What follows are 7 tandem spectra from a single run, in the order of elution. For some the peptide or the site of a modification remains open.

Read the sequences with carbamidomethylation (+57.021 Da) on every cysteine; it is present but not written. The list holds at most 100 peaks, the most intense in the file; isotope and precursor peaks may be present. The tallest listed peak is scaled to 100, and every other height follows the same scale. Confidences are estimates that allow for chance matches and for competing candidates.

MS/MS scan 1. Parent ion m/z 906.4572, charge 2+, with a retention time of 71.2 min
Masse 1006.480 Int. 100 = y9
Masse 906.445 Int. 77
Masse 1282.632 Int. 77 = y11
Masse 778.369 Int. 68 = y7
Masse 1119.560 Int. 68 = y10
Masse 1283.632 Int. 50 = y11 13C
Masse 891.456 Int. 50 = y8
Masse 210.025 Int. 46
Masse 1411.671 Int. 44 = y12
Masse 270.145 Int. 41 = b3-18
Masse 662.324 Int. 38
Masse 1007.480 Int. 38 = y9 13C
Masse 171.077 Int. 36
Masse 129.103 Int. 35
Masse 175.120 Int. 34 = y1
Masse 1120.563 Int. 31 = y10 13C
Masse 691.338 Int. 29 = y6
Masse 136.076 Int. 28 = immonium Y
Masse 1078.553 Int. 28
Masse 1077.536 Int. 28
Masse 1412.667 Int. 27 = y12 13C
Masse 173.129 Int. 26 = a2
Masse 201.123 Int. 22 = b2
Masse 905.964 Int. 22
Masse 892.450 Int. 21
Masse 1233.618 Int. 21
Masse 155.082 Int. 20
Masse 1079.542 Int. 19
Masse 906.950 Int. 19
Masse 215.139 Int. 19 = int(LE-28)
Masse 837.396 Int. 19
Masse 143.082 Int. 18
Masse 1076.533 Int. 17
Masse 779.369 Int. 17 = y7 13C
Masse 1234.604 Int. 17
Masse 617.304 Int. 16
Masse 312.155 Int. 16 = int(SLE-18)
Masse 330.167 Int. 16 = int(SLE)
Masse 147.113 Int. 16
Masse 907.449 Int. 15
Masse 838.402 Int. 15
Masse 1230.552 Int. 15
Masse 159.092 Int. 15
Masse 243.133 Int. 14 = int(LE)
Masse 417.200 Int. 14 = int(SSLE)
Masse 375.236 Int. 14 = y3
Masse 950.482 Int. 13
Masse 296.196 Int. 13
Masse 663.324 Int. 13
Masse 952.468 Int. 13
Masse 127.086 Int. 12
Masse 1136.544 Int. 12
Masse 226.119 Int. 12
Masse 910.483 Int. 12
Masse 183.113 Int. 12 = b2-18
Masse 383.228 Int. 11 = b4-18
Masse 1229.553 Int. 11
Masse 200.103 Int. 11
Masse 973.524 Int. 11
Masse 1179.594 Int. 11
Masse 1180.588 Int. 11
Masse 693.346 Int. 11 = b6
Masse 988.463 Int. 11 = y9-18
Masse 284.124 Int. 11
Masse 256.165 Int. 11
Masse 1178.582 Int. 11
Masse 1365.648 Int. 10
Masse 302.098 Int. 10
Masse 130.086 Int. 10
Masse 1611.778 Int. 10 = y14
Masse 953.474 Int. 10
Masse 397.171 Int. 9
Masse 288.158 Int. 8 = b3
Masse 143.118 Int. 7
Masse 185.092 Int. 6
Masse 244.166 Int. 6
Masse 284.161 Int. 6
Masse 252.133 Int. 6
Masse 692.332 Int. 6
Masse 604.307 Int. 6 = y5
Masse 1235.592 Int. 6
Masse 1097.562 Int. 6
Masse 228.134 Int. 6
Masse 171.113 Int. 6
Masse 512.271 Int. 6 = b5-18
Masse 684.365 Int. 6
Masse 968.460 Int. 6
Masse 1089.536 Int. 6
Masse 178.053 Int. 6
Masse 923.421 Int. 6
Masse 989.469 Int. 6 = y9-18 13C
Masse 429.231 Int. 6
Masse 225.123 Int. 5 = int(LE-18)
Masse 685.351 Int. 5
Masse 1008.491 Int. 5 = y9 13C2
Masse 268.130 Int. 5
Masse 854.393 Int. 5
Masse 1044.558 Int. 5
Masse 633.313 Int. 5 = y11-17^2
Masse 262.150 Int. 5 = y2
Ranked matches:
- LSSLEYLDLSSNN(deam)LSR [80%]
- LSSLEYLDLSSN(deam)NLSR [15%]
Precursor neutral mass: 1810.900 Da

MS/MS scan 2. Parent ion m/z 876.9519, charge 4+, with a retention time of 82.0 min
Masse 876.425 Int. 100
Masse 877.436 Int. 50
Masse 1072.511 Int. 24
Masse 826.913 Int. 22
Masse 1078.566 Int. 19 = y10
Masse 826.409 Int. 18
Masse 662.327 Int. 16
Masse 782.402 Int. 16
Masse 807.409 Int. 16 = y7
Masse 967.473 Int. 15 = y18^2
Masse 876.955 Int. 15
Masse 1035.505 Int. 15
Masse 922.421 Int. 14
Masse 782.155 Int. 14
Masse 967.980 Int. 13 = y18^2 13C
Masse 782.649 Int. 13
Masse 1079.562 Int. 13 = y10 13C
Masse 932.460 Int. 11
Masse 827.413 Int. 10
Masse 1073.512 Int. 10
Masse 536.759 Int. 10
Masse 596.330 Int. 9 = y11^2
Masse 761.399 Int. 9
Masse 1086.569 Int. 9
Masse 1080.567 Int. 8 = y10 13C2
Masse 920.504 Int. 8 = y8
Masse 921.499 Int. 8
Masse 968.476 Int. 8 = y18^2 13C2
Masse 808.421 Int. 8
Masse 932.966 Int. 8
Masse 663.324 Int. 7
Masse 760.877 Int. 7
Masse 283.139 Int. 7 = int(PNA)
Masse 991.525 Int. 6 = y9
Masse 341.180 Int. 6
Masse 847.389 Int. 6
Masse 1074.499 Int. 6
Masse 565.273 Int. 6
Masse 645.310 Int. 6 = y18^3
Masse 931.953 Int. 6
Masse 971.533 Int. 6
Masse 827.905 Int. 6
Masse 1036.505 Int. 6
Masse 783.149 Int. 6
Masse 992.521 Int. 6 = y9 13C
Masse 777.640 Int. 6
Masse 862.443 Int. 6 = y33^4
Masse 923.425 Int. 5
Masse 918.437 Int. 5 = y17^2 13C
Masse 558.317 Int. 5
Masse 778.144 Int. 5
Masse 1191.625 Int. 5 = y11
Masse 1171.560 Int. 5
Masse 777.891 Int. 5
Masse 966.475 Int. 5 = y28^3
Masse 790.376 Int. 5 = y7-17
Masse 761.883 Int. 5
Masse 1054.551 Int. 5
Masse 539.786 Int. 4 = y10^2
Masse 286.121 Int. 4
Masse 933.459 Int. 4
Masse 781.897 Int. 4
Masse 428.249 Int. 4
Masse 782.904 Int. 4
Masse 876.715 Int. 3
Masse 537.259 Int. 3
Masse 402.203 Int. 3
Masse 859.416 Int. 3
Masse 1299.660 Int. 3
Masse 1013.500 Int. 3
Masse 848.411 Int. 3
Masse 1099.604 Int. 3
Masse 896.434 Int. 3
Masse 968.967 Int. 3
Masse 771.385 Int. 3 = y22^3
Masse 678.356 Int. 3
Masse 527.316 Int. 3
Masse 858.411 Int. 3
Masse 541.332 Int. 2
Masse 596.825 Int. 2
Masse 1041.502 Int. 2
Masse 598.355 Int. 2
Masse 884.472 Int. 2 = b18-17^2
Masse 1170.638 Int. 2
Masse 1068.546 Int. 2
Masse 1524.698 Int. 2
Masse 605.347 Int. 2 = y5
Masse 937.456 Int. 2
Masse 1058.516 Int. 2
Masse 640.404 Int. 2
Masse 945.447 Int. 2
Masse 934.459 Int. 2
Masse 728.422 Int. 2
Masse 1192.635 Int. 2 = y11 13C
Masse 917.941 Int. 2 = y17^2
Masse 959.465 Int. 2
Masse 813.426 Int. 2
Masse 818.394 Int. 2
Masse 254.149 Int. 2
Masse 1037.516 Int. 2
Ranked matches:
- GHGKKVADALTNAVAHVDDMPNALSALSDLHAHK selected as M+1 [85%]
Backbone bonds with an ion: 11 of 33; Precursor neutral mass: 3503.778 Da (M+1 peak); Residues whose order the peaks leave open: H2-V6, A7-N12, A13-H16, D18-A23, S28-D29, L30-K34

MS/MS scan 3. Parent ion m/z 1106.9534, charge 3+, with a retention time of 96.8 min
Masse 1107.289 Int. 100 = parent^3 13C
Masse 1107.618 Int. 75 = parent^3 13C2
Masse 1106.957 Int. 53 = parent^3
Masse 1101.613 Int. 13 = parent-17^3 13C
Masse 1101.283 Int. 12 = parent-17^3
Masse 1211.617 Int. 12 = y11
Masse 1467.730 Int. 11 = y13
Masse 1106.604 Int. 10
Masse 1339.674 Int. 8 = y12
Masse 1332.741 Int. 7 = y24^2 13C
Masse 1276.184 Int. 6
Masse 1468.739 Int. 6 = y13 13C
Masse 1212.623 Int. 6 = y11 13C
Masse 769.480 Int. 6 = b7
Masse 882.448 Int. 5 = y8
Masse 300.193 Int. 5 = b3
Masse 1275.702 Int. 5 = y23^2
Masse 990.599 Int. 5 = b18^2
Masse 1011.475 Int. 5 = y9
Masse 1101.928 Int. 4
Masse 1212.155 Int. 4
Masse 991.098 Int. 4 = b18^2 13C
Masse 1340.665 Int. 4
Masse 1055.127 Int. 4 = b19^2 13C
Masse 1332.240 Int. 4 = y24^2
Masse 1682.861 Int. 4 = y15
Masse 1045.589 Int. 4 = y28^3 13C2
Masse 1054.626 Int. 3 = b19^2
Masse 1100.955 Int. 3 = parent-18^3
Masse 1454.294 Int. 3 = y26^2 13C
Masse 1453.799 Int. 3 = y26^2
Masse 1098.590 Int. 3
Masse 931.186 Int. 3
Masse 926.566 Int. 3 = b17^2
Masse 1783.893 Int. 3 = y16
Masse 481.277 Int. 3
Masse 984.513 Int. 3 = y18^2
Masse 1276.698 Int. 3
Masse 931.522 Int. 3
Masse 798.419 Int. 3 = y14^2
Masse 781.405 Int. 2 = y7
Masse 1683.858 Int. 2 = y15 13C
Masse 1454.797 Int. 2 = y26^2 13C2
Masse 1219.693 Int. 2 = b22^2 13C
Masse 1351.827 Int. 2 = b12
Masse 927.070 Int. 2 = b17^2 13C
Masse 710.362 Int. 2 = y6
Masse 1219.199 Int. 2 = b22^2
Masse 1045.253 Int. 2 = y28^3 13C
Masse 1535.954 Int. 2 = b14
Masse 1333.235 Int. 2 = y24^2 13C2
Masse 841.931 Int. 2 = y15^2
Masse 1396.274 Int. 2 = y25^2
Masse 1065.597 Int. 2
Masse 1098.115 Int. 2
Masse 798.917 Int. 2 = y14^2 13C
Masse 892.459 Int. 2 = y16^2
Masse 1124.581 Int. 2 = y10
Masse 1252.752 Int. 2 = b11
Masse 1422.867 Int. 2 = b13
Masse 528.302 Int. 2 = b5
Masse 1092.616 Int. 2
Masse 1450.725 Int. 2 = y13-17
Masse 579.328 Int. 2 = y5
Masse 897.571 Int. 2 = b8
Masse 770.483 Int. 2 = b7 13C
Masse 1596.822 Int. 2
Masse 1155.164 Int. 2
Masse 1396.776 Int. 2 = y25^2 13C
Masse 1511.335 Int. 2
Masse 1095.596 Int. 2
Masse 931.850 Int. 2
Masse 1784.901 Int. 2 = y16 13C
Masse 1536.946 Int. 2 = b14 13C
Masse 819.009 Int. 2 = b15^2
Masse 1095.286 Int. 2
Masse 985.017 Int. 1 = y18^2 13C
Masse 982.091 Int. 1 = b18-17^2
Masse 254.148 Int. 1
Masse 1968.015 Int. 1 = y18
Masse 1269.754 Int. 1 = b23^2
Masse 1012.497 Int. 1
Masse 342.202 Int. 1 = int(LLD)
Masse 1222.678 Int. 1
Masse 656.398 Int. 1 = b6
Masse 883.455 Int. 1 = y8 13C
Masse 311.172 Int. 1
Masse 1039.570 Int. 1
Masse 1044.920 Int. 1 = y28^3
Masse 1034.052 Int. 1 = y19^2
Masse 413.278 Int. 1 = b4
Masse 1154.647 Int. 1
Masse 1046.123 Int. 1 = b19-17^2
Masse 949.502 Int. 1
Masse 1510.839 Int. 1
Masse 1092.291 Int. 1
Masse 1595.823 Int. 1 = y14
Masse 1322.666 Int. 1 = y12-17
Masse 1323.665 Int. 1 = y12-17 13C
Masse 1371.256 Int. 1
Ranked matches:
- SVLLDKIKNLQVALTSKQQSLETAMSFVAR [99%]
Backbone bonds with an ion: 22 of 29; Precursor neutral mass: 3317.838 Da; Residues whose order the peaks leave open: S1-V2, N9-Q11, S26-R30

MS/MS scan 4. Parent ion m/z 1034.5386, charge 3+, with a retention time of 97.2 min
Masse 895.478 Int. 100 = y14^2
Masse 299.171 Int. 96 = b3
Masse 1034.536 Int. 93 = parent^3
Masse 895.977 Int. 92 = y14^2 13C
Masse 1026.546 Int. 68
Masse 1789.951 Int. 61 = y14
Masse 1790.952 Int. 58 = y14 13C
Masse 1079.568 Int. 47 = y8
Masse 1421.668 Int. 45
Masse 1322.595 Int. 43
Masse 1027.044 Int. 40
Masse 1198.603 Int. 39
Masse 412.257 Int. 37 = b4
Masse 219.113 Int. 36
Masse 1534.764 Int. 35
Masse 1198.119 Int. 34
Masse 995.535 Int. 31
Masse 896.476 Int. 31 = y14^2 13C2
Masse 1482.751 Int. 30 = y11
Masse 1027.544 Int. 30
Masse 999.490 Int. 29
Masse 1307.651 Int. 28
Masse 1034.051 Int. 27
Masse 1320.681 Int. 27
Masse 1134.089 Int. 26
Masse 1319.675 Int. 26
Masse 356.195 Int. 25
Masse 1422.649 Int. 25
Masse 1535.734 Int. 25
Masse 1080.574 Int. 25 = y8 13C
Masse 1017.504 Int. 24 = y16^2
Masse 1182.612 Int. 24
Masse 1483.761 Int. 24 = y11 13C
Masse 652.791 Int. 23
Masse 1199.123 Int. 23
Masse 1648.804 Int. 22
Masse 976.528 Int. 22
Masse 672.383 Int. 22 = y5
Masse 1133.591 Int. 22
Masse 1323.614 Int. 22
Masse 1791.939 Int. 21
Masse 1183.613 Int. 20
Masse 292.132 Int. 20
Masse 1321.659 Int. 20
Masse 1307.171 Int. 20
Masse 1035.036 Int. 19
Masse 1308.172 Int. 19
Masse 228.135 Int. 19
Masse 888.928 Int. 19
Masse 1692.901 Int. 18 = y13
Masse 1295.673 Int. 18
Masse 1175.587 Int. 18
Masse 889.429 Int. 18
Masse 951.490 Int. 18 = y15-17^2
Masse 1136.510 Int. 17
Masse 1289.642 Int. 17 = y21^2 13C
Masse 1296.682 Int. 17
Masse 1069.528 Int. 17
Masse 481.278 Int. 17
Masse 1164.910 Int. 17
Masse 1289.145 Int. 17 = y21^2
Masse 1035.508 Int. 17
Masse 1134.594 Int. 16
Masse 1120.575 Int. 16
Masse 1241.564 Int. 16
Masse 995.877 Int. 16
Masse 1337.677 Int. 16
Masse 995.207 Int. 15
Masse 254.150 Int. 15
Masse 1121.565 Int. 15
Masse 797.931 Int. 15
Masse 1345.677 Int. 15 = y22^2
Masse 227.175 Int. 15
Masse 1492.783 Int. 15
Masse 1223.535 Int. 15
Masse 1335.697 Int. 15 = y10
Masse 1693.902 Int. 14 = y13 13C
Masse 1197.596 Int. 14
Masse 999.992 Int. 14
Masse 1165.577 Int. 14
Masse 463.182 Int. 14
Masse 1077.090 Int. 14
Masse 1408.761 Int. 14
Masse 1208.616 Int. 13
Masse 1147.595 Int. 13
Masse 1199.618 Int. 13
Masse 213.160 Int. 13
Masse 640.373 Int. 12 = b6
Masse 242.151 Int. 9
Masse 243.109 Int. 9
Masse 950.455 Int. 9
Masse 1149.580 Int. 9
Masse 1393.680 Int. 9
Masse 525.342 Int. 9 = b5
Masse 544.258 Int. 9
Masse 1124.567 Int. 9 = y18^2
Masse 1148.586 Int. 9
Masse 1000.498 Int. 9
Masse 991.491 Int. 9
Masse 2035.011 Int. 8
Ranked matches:
- AQVIIN(deam)ITDVDEPPIFQQPFYHFQLK [99%]
Backbone bonds with an ion: 12 of 25; Precursor neutral mass: 3100.594 Da; Residues whose order the peaks leave open: A1-V3, I7-T8, D9-V10, D11-E12, P14-I15, P19-Y21, H22-K26

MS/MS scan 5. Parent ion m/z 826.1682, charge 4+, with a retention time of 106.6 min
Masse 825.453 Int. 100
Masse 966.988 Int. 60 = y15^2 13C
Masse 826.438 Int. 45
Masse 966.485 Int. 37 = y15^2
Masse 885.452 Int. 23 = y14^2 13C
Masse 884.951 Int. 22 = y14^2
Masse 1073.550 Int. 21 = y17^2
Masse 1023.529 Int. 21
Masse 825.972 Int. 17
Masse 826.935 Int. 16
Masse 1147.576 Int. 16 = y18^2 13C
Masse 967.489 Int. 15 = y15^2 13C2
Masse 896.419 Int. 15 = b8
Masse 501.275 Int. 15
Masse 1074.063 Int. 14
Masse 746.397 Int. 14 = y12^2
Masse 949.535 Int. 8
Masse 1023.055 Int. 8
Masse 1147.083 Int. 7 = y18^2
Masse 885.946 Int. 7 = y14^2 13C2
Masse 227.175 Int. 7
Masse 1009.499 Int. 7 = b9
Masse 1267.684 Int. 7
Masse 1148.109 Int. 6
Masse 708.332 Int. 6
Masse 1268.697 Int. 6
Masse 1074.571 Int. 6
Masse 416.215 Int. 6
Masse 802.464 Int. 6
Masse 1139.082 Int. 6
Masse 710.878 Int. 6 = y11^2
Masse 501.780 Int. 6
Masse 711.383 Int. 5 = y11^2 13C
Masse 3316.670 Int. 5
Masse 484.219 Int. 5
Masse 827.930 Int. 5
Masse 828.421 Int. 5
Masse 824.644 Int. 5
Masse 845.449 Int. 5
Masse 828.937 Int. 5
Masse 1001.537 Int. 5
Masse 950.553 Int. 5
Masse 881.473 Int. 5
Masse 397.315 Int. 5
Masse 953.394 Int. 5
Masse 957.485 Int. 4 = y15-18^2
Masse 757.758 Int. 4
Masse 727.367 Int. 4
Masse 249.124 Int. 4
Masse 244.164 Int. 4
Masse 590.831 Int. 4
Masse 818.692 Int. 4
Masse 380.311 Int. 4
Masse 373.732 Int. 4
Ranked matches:
- STKFMDSVIFTLYNYASNQREEYLLLR [90%]
Backbone bonds with an ion: 7 of 26; Precursor neutral mass: 3300.644 Da; Residues whose order the peaks leave open: S1-V8, T11-L12, N14-Y15, S17-R27

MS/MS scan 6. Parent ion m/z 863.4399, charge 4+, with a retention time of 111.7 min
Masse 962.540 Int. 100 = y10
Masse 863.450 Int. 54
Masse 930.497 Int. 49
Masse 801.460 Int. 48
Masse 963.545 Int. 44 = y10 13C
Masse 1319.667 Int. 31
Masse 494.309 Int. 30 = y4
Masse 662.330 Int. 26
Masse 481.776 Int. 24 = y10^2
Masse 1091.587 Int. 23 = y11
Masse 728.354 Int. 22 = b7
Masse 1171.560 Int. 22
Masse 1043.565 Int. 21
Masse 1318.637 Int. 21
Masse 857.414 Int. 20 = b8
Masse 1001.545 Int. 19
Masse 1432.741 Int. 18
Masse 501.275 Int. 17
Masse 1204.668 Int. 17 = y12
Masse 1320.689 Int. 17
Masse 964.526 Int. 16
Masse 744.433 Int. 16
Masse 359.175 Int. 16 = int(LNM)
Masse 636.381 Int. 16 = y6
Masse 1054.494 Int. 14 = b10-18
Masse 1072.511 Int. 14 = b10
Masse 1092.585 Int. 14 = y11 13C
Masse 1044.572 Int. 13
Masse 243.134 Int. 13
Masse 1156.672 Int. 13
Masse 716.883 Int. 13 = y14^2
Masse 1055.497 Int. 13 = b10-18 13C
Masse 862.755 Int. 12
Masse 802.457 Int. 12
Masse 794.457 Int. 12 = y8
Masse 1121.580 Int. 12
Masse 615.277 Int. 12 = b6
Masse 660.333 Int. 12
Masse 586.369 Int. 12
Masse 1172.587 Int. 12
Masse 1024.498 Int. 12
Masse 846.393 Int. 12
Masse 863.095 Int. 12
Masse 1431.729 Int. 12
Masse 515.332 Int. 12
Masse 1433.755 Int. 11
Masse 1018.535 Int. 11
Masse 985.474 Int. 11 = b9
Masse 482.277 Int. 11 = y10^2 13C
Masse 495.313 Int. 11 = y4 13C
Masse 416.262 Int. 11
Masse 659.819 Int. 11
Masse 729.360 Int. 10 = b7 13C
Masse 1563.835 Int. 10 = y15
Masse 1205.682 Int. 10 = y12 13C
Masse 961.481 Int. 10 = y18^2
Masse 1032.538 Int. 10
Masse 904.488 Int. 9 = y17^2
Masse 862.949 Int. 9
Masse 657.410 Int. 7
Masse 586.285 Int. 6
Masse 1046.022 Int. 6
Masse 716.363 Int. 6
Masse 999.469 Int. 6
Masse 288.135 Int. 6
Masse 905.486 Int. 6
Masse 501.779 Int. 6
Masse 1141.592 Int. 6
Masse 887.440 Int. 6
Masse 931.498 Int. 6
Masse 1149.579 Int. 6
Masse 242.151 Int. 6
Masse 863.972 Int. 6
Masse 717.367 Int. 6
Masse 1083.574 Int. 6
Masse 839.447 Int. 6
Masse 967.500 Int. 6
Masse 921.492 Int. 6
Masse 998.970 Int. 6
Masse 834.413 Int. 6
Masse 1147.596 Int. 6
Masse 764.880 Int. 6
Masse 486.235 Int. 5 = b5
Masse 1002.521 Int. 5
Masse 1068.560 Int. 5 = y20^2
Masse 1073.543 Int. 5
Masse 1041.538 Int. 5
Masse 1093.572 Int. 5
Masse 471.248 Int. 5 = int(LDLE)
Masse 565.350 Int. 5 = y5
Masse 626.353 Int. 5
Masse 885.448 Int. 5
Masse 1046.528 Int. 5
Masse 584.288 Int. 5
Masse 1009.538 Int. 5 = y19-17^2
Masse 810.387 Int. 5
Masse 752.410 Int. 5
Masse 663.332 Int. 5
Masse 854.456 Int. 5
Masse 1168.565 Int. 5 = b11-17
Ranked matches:
- AASQQEIEQSIETLNMLMLDLEPASAAAPLHK selected as M+1 [85%]
- AASQQEIEQSIETLN(deam)MLMLDLEPASAAAPLHK [5%]
Backbone bonds with an ion: 18 of 31; Precursor neutral mass: 3449.730 Da (M+1 peak); Residues whose order the peaks leave open: A1-Q5, I11-E12, T13-L14, M16-L17, L19-D20, P23-A24, S25-A26, P29-K32

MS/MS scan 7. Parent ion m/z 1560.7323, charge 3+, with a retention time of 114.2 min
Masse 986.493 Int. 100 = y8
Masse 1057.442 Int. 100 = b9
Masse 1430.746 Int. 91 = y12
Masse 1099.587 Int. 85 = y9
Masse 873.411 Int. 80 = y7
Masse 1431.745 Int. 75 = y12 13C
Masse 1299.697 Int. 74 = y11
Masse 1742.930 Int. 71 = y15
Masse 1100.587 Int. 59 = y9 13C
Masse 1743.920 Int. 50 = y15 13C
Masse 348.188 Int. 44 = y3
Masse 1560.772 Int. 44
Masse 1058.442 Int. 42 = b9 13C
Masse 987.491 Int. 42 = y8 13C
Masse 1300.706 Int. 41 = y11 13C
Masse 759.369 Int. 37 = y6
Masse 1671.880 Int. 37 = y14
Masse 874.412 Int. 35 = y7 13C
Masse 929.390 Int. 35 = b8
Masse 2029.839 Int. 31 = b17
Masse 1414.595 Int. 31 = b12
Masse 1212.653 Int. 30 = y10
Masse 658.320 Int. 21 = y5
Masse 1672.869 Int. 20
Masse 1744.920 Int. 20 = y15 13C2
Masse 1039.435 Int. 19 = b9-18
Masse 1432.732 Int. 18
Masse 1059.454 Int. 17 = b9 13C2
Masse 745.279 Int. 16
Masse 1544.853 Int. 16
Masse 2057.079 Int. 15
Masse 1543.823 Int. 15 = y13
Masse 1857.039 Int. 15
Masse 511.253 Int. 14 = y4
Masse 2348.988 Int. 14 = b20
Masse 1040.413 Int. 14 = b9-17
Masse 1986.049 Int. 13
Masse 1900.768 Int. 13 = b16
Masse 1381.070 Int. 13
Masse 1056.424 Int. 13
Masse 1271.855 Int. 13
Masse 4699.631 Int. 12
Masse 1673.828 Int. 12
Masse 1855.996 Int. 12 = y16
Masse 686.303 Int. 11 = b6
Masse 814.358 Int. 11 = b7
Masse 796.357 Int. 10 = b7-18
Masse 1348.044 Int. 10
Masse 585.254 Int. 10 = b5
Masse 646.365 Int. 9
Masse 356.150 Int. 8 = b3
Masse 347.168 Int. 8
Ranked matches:
- PEETQTQDQPMEEEEVETFAFQAEIAQLMSLIINTFYSNK selected as M+1 [90%]
Backbone bonds with an ion: 24 of 39; Precursor neutral mass: 4679.175 Da (M+1 peak); Residues whose order the peaks leave open: P1-E3, T4-Q5, P10-E12, E13-V16, T18-A20, F21-E24, S38-K40

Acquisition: This sample is of Homo sapiens origin. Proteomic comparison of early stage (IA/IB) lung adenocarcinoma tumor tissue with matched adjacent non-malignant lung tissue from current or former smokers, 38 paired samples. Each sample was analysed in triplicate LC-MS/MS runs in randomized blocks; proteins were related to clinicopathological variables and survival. Sample conditions: material: lung tissue; clinical group: lung adenocarcinoma tumor; method: nanoLC-MS/MS, Q Exactive Plus, data-dependent, label-free. The protein sample was treated with trypsin for digestion. Precursors were fragmented using HCD.